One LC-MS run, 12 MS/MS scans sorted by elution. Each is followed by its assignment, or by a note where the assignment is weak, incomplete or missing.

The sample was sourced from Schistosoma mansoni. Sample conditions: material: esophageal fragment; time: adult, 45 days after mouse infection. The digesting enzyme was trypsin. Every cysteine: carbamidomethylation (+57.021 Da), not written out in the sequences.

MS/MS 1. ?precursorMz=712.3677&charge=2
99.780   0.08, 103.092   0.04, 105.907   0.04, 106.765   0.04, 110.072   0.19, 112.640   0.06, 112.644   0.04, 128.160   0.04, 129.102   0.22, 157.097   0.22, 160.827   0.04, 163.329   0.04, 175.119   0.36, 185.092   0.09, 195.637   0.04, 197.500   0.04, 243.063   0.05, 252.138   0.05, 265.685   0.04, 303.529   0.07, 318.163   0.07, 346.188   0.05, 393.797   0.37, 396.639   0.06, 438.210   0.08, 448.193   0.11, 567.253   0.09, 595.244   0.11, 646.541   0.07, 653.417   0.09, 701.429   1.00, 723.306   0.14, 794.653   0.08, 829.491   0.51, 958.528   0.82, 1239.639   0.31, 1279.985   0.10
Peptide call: SPSGHEQPSTLKR
Match probability: 90%
Fragment annotation: [(110.072, "immonium H"), (157.097, "a2"), (175.119, "y1"), (185.092, "b2"), (448.193, "b5-H2O"), (567.253, "a6"), (595.244, "b6"), (701.429, "y6"), (723.306, "b7"), (829.491, "y7"), (958.528, "y8"), (1239.639, "y11")]

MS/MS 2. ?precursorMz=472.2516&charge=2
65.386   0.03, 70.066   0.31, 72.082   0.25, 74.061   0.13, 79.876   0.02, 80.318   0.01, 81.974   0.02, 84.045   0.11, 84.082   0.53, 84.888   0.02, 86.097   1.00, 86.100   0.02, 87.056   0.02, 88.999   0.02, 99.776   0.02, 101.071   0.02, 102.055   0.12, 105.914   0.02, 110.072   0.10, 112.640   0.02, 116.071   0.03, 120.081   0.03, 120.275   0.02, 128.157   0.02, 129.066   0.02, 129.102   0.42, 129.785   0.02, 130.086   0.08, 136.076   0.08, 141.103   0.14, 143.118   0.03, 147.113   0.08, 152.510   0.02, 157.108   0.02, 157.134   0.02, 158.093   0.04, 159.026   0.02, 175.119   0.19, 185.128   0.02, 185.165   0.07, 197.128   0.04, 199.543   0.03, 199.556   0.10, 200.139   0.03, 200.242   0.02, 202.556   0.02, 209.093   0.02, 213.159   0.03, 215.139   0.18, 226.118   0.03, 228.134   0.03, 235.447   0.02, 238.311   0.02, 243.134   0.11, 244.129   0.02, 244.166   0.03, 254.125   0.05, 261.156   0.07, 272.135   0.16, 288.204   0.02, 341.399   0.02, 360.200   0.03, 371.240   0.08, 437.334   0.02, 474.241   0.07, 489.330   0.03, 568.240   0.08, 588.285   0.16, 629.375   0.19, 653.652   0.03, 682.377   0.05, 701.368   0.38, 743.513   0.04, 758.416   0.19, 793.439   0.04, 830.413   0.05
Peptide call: LELNNGQR
Match probability: 99%
Fragment annotation: [(84.045, "immonium E-H2O"), (86.097, "immonium L/I"), (87.056, "immonium N"), (101.071, "immonium Q"), (102.055, "immonium E"), (157.108, "y1-H2O"), (158.093, "y1-NH3"), (175.119, "y1"), (215.139, "a2"), (243.134, "b2"), (360.200, "y3"), (474.241, "y4"), (588.285, "y5"), (701.368, "y6"), (830.413, "y7")]

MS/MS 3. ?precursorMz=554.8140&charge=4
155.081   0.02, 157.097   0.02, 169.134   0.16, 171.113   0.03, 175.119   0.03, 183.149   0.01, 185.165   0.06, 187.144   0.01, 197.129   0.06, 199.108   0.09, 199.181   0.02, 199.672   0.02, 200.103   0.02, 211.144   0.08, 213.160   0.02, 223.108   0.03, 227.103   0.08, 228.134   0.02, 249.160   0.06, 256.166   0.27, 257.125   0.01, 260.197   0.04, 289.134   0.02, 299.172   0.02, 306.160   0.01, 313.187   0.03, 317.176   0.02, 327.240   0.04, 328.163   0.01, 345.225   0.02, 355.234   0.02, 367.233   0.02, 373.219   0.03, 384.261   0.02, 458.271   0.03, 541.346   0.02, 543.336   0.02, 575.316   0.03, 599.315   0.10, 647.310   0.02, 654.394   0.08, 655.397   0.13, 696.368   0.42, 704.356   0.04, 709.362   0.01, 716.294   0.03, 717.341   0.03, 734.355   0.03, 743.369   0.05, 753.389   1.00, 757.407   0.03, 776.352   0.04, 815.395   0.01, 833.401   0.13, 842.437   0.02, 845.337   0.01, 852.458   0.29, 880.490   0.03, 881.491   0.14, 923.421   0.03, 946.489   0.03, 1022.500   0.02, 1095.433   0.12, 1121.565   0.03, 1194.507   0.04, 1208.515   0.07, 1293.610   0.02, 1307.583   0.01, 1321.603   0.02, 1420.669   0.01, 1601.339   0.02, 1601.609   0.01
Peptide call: NLLNLSIFNSTLDLIEAGLR
Match probability: 60%
Fragment annotation: [(175.119, "y1"), (228.134, "b2"), (345.225, "y3"), (881.491, "y16 2+")]

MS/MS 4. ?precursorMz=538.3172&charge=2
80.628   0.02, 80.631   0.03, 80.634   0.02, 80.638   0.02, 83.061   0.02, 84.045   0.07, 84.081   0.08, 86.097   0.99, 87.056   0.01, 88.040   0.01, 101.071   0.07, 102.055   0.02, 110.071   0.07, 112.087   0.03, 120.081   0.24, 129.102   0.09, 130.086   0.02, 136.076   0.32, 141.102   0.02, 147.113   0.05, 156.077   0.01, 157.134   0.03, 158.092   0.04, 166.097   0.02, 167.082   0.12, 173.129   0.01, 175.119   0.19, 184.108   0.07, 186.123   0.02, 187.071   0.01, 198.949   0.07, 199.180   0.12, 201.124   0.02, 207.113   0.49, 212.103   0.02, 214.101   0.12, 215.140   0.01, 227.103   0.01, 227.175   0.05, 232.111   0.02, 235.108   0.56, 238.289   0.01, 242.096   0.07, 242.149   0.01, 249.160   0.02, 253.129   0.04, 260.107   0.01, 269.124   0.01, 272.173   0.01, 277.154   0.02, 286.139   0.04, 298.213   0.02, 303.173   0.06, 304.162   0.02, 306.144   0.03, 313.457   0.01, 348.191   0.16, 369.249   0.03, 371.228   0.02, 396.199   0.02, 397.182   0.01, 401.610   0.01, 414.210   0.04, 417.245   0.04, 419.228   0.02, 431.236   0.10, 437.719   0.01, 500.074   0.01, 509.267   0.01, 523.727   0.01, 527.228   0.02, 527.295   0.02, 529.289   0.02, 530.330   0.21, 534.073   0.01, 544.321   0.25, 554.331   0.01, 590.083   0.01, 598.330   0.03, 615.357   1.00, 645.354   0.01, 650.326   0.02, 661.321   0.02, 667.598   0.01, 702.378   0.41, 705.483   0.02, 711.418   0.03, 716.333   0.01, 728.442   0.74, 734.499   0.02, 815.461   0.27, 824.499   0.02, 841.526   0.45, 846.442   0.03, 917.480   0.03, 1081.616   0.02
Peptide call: AYLIALQQR
Match probability: 99%
Fragment annotation: [(84.045, "immonium Q-NH3"), (86.097, "immonium L/I"), (101.071, "immonium Q"), (112.087, "immonium R-NH3"), (136.076, "immonium Y"), (158.092, "y1-NH3"), (175.119, "y1"), (199.180, "int LI-CO"), (207.113, "a2"), (227.175, "int LI"), (235.108, "b2"), (242.149, "int LQ"), (249.160, "int YL-CO"), (277.154, "int YL"), (298.213, "int LIA"), (348.191, "b3"), (414.210, "y3-NH3"), (431.236, "y3"), (527.295, "y4-NH3"), (544.321, "y4"), (598.330, "y5-NH3"), (615.357, "y5"), (711.418, "y6-NH3"), (728.442, "y6"), (824.499, "y7-NH3"), (841.526, "y7")]
Likely also present: QMIGDIIER (2+, m/z 537.78): b2 260.107, y2 304.162, y3 417.245, y4 530.330, y5 645.354, y6 702.378, y7 815.461

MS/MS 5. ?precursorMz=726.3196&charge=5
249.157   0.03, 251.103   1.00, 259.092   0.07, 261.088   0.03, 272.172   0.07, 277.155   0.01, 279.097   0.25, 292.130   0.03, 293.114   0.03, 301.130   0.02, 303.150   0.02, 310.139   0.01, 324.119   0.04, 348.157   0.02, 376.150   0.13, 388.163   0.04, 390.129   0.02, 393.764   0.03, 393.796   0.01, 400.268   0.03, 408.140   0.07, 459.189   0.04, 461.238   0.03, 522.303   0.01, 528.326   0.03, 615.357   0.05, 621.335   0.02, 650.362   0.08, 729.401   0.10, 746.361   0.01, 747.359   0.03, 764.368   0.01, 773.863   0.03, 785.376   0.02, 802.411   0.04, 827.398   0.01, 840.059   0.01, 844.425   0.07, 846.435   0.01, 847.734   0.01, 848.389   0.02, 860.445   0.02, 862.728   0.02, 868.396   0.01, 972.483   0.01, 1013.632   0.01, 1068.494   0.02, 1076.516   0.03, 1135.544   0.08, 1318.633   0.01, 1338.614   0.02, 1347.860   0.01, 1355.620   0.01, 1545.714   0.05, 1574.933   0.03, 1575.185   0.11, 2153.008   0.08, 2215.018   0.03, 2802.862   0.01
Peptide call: DYEEPDYISYHGFYM[+15.9949]RPPTDYQDNSQKPR
Match probability: 90%
Fragment annotation: [(251.103, "a2"), (259.092, "int EE"), (261.088, "b2-H2O"), (272.172, "y2"), (277.155, "int YI"), (279.097, "b2"), (292.130, "int YQ"), (293.114, "int YE"), (301.130, "int YH"), (376.150, "int PDY"), (388.163, "int SYH"), (390.129, "b3-H2O"), (400.268, "y3"), (408.140, "b3"), (528.326, "y4"), (615.357, "y5"), (729.401, "y6"), (764.368, "y13-H2O 2+"), (827.398, "y7-NH3"), (844.425, "y7"), (868.396, "y21 3+"), (972.483, "y8"), (1135.544, "y9"), (1545.714, "y13")]

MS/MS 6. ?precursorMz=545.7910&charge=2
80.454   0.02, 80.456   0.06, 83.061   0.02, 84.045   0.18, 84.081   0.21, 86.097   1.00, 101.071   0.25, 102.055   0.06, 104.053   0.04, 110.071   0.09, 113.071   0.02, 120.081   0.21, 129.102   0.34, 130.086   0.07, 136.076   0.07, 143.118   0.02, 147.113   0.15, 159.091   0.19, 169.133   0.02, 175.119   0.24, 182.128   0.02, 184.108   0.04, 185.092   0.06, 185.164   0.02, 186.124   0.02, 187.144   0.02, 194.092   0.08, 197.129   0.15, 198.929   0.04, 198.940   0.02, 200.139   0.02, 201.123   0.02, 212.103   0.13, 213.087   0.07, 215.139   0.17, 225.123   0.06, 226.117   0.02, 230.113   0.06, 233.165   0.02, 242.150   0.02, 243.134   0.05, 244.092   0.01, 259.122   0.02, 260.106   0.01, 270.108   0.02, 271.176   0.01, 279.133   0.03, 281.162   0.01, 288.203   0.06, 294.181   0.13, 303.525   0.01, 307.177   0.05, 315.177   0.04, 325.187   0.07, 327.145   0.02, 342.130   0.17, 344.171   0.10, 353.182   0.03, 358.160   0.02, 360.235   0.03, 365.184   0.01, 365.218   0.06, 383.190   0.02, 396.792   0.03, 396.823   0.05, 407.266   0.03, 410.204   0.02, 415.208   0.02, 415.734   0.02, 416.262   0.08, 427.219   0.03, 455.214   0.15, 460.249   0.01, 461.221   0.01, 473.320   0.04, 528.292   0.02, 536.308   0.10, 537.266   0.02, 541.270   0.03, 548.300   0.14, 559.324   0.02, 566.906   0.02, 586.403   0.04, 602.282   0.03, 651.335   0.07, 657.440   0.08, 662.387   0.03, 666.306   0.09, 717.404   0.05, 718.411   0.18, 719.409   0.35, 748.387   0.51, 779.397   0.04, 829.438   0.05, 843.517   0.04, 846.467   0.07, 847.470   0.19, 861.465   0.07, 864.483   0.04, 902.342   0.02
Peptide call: QTIPDELFK
Match probability: 99%
Fragment annotation: [(84.045, "immonium E-H2O"), (84.081, "immonium K-NH3"), (86.097, "immonium L/I"), (101.071, "a1"), (102.055, "immonium E"), (120.081, "immonium F"), (129.102, "y1-H2O"), (130.086, "y1-NH3"), (147.113, "y1"), (212.103, "b2-H2O"), (213.087, "b2-NH3"), (230.113, "b2"), (294.181, "y2"), (325.187, "b3-H2O"), (342.130, "int PDE"), (358.160, "int DEL"), (407.266, "y3"), (427.219, "int TIPD"), (455.214, "int IPDE"), (536.308, "y4"), (537.266, "b5-H2O"), (602.282, "int PDELF"), (651.335, "y5"), (666.306, "b6-H2O"), (748.387, "y6"), (779.397, "b7-H2O"), (861.465, "y7")]

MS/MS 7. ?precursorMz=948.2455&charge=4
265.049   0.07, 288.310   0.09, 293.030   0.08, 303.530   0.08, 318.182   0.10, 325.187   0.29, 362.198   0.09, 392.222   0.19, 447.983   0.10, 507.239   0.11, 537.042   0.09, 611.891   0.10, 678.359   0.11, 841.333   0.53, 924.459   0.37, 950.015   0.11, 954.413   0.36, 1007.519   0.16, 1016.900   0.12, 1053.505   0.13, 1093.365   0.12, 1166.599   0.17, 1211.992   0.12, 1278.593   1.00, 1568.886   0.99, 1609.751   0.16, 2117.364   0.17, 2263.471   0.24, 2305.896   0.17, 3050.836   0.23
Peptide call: LVQELTAHDIDVHNVIVNQLLFPNLLSSCDASSK
Match probability: 60%
Fragment annotation: [(325.187, "int PNL"), (507.239, "y5"), (841.333, "y8"), (954.413, "y9"), (1007.519, "b9"), (1278.593, "y12")]

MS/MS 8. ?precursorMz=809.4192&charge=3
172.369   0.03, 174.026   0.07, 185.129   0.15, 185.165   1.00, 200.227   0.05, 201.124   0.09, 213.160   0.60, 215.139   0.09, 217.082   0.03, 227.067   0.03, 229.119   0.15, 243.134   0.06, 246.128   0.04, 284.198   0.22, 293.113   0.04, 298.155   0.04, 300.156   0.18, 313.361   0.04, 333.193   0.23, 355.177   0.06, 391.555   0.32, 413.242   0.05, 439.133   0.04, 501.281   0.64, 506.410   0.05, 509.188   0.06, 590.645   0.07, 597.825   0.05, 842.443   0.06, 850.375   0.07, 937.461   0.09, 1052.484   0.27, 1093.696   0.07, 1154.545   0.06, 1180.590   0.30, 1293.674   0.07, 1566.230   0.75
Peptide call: VLALDITDEYLKDYCLPAWK
Match probability: 90%
Fragment annotation: [(185.129, "int LA"), (185.165, "a2"), (201.124, "int LD-CO"), (213.160, "b2"), (215.139, "int IT"), (217.082, "int TD"), (229.119, "int LD"), (284.198, "b3"), (293.113, "int EY"), (300.156, "int ALD"), (333.193, "y2"), (355.177, "int PAW"), (413.242, "int LALD"), (439.133, "int DYC"), (501.281, "y4"), (509.188, "int TDEY"), (937.461, "y7"), (1052.484, "y8"), (1180.590, "y9"), (1293.674, "y10")]

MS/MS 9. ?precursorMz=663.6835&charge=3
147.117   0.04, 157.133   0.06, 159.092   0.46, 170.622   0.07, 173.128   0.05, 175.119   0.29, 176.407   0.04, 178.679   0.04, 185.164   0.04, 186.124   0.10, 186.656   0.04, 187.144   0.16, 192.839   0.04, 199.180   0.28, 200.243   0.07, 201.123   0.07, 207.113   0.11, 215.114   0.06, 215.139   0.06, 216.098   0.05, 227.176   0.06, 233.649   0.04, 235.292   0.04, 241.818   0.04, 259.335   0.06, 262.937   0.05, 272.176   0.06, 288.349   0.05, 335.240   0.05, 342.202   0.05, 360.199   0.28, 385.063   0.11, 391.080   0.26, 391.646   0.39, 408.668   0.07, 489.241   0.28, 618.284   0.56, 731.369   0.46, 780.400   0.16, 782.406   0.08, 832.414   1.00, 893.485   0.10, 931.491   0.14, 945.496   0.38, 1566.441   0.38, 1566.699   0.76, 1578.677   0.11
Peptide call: LLDSLTNTWITIEEGAGR
Match probability: 99%
Fragment annotation: [(159.092, "immonium W"), (173.128, "int SL-CO"), (175.119, "y1"), (187.144, "int LT-CO"), (199.180, "a2"), (201.123, "int SL"), (215.114, "y2-NH3"), (215.139, "int LT"), (216.098, "int TN"), (227.176, "b2"), (342.202, "b3"), (360.199, "y4"), (489.241, "y5"), (618.284, "y6"), (731.369, "y7"), (832.414, "y8"), (945.496, "y9")]

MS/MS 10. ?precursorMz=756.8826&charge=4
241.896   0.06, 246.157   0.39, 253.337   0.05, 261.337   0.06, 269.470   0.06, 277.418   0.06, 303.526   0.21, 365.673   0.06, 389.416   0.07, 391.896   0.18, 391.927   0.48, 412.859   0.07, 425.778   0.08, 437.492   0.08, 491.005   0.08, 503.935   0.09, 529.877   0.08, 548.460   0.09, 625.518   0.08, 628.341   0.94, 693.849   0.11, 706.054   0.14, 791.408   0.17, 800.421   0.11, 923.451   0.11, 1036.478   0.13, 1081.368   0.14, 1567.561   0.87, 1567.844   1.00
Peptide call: NNDNRDRLNLAFLATLFNMYPGLDAR
Match probability: 60%
Fragment annotation: [(246.157, "y2"), (628.341, "y6"), (791.408, "y7"), (1036.478, "y9")]

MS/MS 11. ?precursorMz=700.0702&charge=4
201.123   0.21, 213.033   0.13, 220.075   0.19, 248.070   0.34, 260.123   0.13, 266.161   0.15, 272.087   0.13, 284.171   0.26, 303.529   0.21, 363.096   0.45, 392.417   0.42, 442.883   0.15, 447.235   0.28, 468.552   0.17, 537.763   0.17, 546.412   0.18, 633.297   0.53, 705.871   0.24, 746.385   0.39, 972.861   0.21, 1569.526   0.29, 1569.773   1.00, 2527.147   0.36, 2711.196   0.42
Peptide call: SCDLNAYETFRDFFDAVIADYHK
Match probability: 90%
Fragment annotation: [(220.075, "a2"), (248.070, "b2"), (266.161, "y2-H2O"), (284.171, "y2"), (363.096, "b3"), (447.235, "y3"), (633.297, "y5"), (746.385, "y6")]

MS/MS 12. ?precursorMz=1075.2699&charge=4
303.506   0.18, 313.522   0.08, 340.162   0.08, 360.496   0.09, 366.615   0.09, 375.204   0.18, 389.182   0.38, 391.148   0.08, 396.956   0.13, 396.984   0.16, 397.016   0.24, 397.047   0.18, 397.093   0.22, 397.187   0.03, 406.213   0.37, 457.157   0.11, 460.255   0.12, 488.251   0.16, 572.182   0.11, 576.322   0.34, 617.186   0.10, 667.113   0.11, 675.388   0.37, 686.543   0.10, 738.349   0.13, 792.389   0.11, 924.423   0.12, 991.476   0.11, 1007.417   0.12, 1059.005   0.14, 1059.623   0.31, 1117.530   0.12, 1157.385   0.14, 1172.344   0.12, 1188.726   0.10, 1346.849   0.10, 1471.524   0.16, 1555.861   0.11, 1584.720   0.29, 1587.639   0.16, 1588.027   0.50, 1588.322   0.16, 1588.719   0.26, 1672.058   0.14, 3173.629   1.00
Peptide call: NFLDTFWINPQYVVTVEDPDEDDDENKGTLIVGLMQK
Match probability: 60%
Fragment annotation: [(340.162, "int NPQ"), (375.204, "b3"), (389.182, "y3-NH3"), (406.213, "y3"), (457.157, "int EDPD"), (488.251, "int PQYV"), (572.182, "int PDEDD"), (576.322, "y5"), (675.388, "y6"), (738.349, "b6"), (924.423, "b7"), (1059.005, "y19 2+"), (1059.623, "y10")]